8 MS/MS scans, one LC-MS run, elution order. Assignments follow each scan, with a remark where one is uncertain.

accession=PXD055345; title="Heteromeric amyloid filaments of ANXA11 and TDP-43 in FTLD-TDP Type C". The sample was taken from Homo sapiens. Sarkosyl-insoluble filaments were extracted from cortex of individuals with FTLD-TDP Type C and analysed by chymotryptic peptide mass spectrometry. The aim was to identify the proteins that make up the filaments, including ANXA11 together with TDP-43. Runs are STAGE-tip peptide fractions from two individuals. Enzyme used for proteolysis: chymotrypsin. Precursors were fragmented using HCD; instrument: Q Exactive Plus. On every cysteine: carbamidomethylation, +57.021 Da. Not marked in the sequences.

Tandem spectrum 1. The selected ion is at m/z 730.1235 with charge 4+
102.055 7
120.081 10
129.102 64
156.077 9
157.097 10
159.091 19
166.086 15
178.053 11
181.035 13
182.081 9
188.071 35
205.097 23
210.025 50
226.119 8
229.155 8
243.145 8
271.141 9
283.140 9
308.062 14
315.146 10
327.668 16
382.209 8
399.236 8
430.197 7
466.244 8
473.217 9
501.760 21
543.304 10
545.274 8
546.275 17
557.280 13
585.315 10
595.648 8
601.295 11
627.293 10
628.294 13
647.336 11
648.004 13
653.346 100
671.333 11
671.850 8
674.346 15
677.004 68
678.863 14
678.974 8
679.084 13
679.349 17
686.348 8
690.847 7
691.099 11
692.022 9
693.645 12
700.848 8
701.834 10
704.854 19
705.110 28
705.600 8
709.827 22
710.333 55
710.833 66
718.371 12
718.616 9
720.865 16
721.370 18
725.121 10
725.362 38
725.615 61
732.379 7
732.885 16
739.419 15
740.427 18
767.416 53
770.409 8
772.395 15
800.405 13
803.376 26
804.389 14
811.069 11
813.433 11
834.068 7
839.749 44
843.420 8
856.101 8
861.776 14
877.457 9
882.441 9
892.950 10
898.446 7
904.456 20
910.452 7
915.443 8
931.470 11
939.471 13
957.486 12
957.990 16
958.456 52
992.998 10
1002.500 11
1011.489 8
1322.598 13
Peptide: VGNKSDLEDKRQVSVEEAKNRAEQW with an M+2 precursor
Match probability: 0.99
Assignments: {"imm. E": 102.055, "a2": 129.102, "b2": 157.097, "imm. W": 159.091, "y1": 205.097, "a3": 243.145, "b3": 271.141, "y2-18": 315.146, "b4-17": 382.209, "b4": 399.236, "y7^2": 466.244, "y8^2": 501.760, "y9-18^2": 557.280, "b16^3": 595.648, "b6": 601.295, "y16^3": 653.346, "y5-18": 671.333, "y24^4": 704.854, "y24^4 13C": 705.110, "p-18^4": 725.121, "p-17^4": 725.362, "p-17^4 13C": 725.615, "y19^3": 772.395, "y6": 803.376, "y21^3": 839.749, "b8": 843.420, "b23^3": 861.776, "y22^3": 882.441, "b16^2": 892.950, "b24^3": 904.456, "y7": 931.470, "y24^3": 939.471, "b17^2": 957.486, "b17^2 13C": 957.990, "b9": 958.456, "b18^2": 992.998, "y8": 1002.500}

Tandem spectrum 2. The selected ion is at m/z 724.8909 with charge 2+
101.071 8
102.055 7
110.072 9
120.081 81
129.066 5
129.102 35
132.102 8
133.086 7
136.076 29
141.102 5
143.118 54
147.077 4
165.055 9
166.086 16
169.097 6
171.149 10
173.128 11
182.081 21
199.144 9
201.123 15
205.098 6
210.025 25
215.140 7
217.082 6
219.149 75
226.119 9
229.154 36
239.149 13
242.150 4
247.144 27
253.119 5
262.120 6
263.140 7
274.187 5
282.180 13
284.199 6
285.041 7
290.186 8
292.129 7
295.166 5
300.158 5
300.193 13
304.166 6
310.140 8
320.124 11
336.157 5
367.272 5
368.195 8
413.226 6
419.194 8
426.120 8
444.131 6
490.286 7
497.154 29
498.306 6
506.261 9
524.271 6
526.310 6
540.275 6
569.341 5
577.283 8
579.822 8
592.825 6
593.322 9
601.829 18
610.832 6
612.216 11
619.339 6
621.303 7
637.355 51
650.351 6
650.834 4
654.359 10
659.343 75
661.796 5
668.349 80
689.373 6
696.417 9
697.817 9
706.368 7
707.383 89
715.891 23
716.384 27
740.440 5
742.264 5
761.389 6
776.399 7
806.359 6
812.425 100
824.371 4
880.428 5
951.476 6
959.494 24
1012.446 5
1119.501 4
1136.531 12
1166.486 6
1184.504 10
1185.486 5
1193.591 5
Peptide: VREIAQDFK[+14.0157]TDL
Match probability: 0.85
Runners-up: other - 0.15
Assignments: {"imm. Q": 101.071, "imm. E": 102.055, "imm. F": 120.081, "y1": 132.102, "b2-17": 239.149, "b3-17": 368.195, "y4": 490.286, "b4": 498.306, "internal-DFK[+14.0157]T": 506.261, "y9-17^2": 524.271, "b5": 569.341, "b10-18^2": 592.825, "b10-17^2": 593.322, "b10^2": 601.829, "y5-18": 619.339, "y5": 637.355, "b11-17^2": 650.834, "b11^2": 659.343, "p-18^2": 715.891, "b7": 812.425, "y8": 951.476, "b8": 959.494}

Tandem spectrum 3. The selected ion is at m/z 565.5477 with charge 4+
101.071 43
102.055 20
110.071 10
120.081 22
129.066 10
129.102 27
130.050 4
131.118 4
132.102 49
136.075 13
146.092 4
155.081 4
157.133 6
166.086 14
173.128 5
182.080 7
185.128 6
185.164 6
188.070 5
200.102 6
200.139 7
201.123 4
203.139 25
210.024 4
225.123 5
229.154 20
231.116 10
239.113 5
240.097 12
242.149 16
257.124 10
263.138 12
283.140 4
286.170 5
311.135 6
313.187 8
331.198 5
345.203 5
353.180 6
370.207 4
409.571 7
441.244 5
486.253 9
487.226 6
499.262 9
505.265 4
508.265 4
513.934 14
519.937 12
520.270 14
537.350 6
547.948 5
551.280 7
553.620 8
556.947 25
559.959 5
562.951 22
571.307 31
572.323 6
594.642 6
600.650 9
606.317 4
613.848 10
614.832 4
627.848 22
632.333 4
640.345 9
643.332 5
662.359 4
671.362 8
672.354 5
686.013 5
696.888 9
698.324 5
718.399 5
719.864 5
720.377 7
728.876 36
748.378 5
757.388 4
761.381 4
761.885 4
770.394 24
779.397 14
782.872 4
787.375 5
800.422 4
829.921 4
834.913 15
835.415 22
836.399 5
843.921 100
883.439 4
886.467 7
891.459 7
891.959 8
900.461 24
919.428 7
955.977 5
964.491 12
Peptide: QRVDKDRSGVISDTELQQAL with an M+1 precursor
Match probability: 0.99
Assignments: {"a1": 101.071, "imm. E": 102.055, "y1": 132.102, "internal-IS-28": 173.128, "y2-18": 185.128, "internal-QA": 200.102, "internal-IS": 201.123, "y2": 203.139, "internal-LQ": 242.149, "internal-QQ": 257.124, "y3-18": 313.187, "y3": 331.198, "internal-LQQ": 370.207, "y4-18": 441.244, "b13^3": 486.253, "b4": 499.262, "b14^3": 519.937, "b14^3 13C": 520.270, "b15^3": 562.951, "b10^2": 571.307, "b16^3": 600.650, "b11^2": 627.848, "b17^3": 643.332, "b12-18^2": 662.359, "b12^2": 671.362, "b18^3": 686.013, "b13-18^2": 719.864, "b13^2": 728.876, "b14-18^2": 770.394, "b14^2": 779.397, "b15-18^2": 834.913, "b15-17^2": 835.415, "b15^2": 843.921, "b16-18^2": 891.459, "b16-17^2": 891.959, "b16^2": 900.461, "b17-17^2": 955.977, "b17^2": 964.491}

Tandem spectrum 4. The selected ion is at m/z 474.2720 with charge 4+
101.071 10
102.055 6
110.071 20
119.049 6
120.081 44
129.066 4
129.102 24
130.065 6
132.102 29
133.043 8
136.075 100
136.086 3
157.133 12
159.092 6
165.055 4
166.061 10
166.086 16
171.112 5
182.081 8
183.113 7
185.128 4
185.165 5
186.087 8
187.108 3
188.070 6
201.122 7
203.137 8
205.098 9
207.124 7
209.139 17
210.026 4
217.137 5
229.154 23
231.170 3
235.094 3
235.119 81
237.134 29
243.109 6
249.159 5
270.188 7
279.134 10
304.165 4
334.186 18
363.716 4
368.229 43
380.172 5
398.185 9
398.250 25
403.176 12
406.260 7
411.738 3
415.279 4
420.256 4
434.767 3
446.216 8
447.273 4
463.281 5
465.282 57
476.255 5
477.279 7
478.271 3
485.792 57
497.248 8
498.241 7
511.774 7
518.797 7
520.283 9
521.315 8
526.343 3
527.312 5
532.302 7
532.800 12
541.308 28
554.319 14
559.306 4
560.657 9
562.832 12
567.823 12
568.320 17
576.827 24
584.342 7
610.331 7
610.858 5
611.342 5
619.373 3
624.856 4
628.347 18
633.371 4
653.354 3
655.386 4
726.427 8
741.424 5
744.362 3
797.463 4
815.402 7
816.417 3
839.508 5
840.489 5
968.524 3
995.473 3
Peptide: RIQKEALGGQALYPHVL with an M+1 precursor
Match probability: 0.99
Assignments: {"imm. Q": 101.071, "imm. E": 102.055, "imm. H": 110.071, "y1": 132.102, "imm. Y": 136.075, "y2": 231.170, "internal-GGQ": 243.109, "internal-PHV": 334.186, "b6^2": 363.716, "y3": 368.229, "internal-YPH": 398.185, "b3": 398.250, "b7^2": 420.256, "y4-18": 447.273, "y4": 465.282, "b9^2": 477.279, "internal-YPHV": 497.248, "b4": 526.343, "b10-18^2": 532.302, "b10-17^2": 532.800, "b10^2": 541.308, "b11-18^2": 567.823, "b11-17^2": 568.320, "b11^2": 576.827, "b12-17^2": 624.856, "y5": 628.347, "b12^2": 633.371, "b5": 655.386, "b6": 726.427, "y6": 741.424, "b7": 839.508}

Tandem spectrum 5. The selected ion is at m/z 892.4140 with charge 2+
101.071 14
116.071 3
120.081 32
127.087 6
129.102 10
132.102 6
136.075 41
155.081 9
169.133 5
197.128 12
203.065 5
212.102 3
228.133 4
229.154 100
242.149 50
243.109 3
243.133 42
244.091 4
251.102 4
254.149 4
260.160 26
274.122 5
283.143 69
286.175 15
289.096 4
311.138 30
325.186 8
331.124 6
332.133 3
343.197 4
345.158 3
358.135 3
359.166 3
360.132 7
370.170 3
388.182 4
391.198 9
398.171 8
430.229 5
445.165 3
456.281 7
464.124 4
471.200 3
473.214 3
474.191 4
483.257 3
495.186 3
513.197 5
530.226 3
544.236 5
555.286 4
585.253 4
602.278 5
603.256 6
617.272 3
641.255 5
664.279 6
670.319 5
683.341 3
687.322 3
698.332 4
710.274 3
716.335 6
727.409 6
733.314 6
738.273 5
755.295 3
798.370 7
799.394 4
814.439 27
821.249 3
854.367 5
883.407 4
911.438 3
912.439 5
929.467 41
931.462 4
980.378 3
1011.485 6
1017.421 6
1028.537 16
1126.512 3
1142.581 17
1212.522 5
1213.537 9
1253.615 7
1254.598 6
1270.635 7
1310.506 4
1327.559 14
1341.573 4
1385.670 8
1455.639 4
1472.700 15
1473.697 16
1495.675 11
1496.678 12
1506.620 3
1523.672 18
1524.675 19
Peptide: FYSDQNVDSRDPVQL with an M+1 precursor
Match probability: 0.90
Assignments: {"imm. Q": 101.071, "imm. F": 120.081, "y1": 132.102, "imm. Y": 136.075, "internal-PV-28": 169.133, "internal-PV": 197.128, "internal-SD": 203.065, "internal-VQ": 228.133, "y2-18": 242.149, "internal-QN": 243.109, "y2-17": 243.133, "internal-DQ": 244.091, "internal-YS": 251.102, "y2": 260.160, "a2": 283.143, "b2": 311.138, "internal-PVQ": 325.186, "internal-SDQ": 331.124, "internal-DQN": 358.135, "internal-DSR": 359.166, "b3": 398.171, "internal-SDQN": 445.165, "y4": 456.281, "internal-DSRD": 474.191, "b4-18": 495.186, "b4": 513.197, "b5": 641.255, "b11^2": 664.279, "y6": 727.409, "b6-17": 738.273, "b6": 755.295, "y7": 814.439, "b7": 854.367, "p-17^2": 883.407, "y8-17": 912.439, "y8": 929.467, "y9": 1028.537, "y10": 1142.581, "b10": 1212.522, "y11-17": 1253.615, "y11": 1270.635, "b11": 1327.559, "y12": 1385.670, "y13": 1472.700, "y13 13C": 1473.697, "a13": 1495.675, "a13 13C": 1496.678, "b13": 1523.672, "b13 13C": 1524.675}

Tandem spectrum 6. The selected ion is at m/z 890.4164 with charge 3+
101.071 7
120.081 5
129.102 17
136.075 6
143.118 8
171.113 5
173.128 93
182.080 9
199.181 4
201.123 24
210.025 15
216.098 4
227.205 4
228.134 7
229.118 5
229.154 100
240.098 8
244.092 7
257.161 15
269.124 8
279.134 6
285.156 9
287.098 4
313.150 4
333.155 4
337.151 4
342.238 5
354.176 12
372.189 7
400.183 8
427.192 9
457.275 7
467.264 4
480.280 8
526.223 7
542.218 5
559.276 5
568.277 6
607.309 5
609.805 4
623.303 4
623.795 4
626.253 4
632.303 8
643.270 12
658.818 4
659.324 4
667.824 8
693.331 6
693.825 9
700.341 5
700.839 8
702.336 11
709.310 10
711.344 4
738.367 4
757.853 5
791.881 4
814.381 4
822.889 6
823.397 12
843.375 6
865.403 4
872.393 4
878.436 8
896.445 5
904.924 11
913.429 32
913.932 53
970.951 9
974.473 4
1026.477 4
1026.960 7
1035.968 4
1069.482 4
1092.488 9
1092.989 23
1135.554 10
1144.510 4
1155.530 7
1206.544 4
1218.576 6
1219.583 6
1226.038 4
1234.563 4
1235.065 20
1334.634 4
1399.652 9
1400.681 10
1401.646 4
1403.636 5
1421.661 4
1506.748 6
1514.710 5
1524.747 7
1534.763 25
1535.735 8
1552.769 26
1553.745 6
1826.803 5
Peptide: SIGGGIDQDPSQN[+0.9840]PFSEDKTDKGIY
Match probability: 0.75
Runners-up: SIGGGIDQDPSQNPFSEDKTDKGIY with an M+1 precursor - 0.10
Deamidation and a 13C precursor both add about 1 Da.
Assignments for the leading candidate: {"imm. Q": 101.071, "imm. F": 120.081, "imm. Y": 136.075, "a2": 173.128, "y1": 182.080, "b2": 201.123, "internal-IGG": 228.134, "internal-IGGG": 285.156, "internal-PSQ": 313.150, "b5-18": 354.176, "b5": 372.189, "b6-18": 467.264, "y4": 480.280, "y12^2": 700.341, "y12^2 13C": 700.839, "b8-17": 711.344, "y13^2": 757.853, "b9": 843.375, "y15^2": 865.403, "y16-18^2": 904.924, "y16^2": 913.932, "y18-18^2": 1026.477, "y18-17^2": 1026.960, "y19^2": 1092.989, "b12": 1155.530, "y22^2": 1206.544, "y23-18^2": 1226.038, "y23^2": 1235.065, "y12": 1399.652, "y13": 1514.710}

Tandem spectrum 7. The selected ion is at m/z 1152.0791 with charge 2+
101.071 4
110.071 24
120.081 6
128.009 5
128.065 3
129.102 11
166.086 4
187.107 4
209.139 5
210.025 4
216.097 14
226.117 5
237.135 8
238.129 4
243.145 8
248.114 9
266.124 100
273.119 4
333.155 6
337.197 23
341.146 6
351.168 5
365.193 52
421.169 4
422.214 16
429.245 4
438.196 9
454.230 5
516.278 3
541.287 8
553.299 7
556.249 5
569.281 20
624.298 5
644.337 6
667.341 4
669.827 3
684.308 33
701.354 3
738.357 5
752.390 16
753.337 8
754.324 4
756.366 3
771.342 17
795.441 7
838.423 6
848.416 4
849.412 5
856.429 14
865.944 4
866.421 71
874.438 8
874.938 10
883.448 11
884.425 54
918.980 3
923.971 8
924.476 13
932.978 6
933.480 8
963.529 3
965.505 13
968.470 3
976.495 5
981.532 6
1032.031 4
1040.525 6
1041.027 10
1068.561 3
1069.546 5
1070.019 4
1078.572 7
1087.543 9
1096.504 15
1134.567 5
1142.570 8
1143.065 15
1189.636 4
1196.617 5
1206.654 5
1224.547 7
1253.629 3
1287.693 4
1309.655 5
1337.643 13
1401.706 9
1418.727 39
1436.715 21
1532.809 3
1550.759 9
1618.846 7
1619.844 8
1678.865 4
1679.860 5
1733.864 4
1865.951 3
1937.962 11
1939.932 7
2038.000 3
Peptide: AGHVGFDSLPDQLVNKSVSQGF with an M+1 precursor
Match probability: 0.99
Assignments: {"a2": 101.071, "imm. H": 110.071, "imm. F": 120.081, "y1": 166.086, "internal-SV": 187.107, "internal-HV-28": 209.139, "internal-SQ": 216.097, "internal-HV": 237.135, "a3": 238.129, "internal-NK": 243.145, "b3-18": 248.114, "b3": 266.124, "internal-SQG": 273.119, "y3-18": 333.155, "a4": 337.197, "internal-PDQ": 341.146, "y3": 351.168, "b4": 365.193, "y4-17": 421.169, "b5": 422.214, "internal-VNKS": 429.245, "y4": 438.196, "internal-LPDQ": 454.230, "a6": 541.287, "internal-PDQLV": 553.299, "b6": 569.281, "y6": 624.298, "internal-PDQLVN": 667.341, "b7": 684.308, "y13-17^2": 701.354, "y7": 752.390, "b8-18": 753.337, "b8": 771.342, "y8-18": 848.416, "y8-17": 849.412, "a9": 856.429, "b17-18^2": 874.438, "b17-17^2": 874.938, "b17^2": 883.448, "b9": 884.425, "b18-18^2": 923.971, "b18-17^2": 924.476, "b18^2": 932.978, "b18^2 13C": 933.480, "y9": 965.505, "b19^2": 976.495, "b20^2": 1040.525, "b20^2 13C": 1041.027, "y20^2": 1087.543, "b11": 1096.504, "p-18^2": 1142.570, "p-17^2": 1143.065, "y11": 1206.654, "a13": 1309.655, "b13": 1337.643, "y13-17": 1401.706, "y13": 1418.727, "b14": 1436.715, "b15": 1550.759, "y15": 1618.846, "y15 13C": 1619.844, "b16": 1678.865, "b16 13C": 1679.860, "y16": 1733.864, "y18": 1937.962}

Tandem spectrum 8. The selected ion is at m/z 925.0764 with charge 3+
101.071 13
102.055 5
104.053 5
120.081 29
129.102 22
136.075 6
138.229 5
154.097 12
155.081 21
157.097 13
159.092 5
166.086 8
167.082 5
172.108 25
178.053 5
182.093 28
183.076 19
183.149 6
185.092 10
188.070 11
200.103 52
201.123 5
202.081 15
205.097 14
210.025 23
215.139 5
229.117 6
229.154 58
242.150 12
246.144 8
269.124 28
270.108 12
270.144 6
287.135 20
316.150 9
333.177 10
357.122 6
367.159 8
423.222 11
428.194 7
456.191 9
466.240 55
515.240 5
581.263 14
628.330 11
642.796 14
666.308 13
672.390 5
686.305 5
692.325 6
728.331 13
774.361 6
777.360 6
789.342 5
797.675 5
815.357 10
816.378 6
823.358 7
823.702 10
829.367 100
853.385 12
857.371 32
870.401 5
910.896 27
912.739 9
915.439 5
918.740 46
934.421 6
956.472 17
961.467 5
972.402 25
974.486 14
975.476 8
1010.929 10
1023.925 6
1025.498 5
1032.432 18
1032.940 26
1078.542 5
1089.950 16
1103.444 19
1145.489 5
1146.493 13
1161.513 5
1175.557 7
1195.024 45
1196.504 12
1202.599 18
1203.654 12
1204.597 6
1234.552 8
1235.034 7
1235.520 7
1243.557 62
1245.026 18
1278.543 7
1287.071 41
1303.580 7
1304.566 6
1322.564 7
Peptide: QASPPLDQDDRAFEVMDEFDGRSF with an M+1 precursor
Match probability: 0.99
Assignments: {"a1": 101.071, "imm. E": 102.055, "imm. M": 104.053, "imm. F": 120.081, "internal-SP-28": 157.097, "y1": 166.086, "internal-SP-18": 167.082, "a2": 172.108, "b2-18": 182.093, "b2-17": 183.076, "internal-SP": 185.092, "b2": 200.103, "internal-LD-28": 201.123, "internal-LD": 229.117, "b3-18": 269.124, "b3-17": 270.108, "b3": 287.135, "b4-17": 367.159, "internal-PPLD": 423.222, "y4": 466.240, "y5": 581.263, "internal-PPLDQD": 666.308, "b7-17": 692.325, "y6": 728.331, "y21^3": 829.367, "y14^2": 853.385, "y7": 857.371, "y15^2": 910.896, "p-18^3": 918.740, "b9-18": 934.421, "y8": 972.402, "y17-17^2": 1023.925, "y17^2": 1032.432, "y17^2 13C": 1032.940, "y18^2": 1089.950, "y9": 1103.444, "b20-17^2": 1145.489, "y19^2": 1146.493, "y20^2": 1195.024, "y21-18^2": 1234.552, "y21-17^2": 1235.034, "y21^2": 1243.557, "y22-17^2": 1278.543, "y22^2": 1287.071, "y23^2": 1322.564}